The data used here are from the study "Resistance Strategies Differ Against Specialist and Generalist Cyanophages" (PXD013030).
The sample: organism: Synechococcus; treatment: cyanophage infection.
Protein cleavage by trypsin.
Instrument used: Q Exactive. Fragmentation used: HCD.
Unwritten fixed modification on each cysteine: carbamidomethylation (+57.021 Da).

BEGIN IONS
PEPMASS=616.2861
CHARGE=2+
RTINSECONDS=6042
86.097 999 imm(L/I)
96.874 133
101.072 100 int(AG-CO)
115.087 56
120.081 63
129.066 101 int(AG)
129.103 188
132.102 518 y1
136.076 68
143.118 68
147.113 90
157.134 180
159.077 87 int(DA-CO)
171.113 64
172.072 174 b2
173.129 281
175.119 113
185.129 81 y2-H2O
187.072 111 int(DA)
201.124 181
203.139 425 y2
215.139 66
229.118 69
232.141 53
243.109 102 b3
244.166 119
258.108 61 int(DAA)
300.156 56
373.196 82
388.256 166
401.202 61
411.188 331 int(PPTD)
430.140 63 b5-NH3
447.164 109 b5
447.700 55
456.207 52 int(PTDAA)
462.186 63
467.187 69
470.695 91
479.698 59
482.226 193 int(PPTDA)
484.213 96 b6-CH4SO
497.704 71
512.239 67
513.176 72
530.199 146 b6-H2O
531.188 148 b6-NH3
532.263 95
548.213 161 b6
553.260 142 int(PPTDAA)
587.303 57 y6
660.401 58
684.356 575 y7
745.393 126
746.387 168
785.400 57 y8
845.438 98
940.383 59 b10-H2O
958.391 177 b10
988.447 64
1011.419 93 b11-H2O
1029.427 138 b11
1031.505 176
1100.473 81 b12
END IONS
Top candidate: GNAGM(ox)TPPTDAAI
Probability: 99%
PTMs: oxidation on M5; Share of listed intensity explained: 61%; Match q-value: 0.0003